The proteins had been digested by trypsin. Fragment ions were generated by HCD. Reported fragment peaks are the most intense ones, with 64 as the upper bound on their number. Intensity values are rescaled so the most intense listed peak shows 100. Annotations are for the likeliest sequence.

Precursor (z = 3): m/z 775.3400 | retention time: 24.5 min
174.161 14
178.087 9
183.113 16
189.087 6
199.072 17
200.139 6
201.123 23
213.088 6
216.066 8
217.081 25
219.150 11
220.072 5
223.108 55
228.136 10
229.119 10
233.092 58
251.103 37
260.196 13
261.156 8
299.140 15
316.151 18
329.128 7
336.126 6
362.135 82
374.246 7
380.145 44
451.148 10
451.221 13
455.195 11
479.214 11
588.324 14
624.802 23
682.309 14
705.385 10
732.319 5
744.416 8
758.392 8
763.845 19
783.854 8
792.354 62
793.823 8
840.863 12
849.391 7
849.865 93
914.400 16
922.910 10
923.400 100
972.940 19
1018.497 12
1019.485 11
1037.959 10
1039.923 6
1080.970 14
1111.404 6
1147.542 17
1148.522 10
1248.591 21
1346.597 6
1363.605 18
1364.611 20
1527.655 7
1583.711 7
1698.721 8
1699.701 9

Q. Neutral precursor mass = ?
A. Neutral mass = 3 × (m/z − 1.00728) = 2322.998 Da.

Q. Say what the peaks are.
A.
| m/z | ion |
|---|---|
| 260.20 | y2 +IK |
| 588.32 | y5 +PC(+57.02)A |
| 744.42 | y6 +R |
| 1018.50 | y8 +C(+57.02)N |
| 1147.54 | y9 +E |
| 1248.59 | y10 +T |
| 624.80 | y10²⁺ |
| 1363.61 | y11 +D |
| 682.31 | y11²⁺ |
| 763.85 | y12²⁺ +Y |
| 1583.71 | y13 +G |
| 792.35 | y13²⁺ |
| 1698.72 | y14 +N(+0.98) |
| 849.87 | y14²⁺ |
| 923.40 | y15²⁺ +F |
| 972.94 | y16²⁺ +V |
| 1080.97 | y18²⁺ +SE |
| 251.10 | b2 +YS |
| 380.15 | b3 +E |
| 479.21 | b4 +V |
| 1346.60 | y11-NH3 |
| 840.86 | y14-H2O²⁺ |
| 914.40 | y15-H2O²⁺ |
| 233.09 | b2-H2O |
| 362.14 | b3-H2O |
| 223.11 | a2 |
| 451.22 | a4 |
| 189.09 | internal SE-CO |
| 199.07 | internal SE-H2O |
| 201.12 | internal EV-CO |
| 217.08 | internal SE |
| 229.12 | internal EV |
| 316.15 | internal SEV |
| 329.13 | internal PC(+57.02)A |
| 451.15 | internal N(+0.98)GYD |
| 1364.61 | y11 13C |

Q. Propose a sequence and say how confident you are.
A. YSEVFN(+0.98)GYDTEC(+57.02)NRPC(+57.02)AIK
Confidence: 99%

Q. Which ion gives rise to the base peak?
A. Peak at m/z 923.400, assigned y15²⁺: the last 15 residues (FNGYDTECNRPCAIK), charge 2+.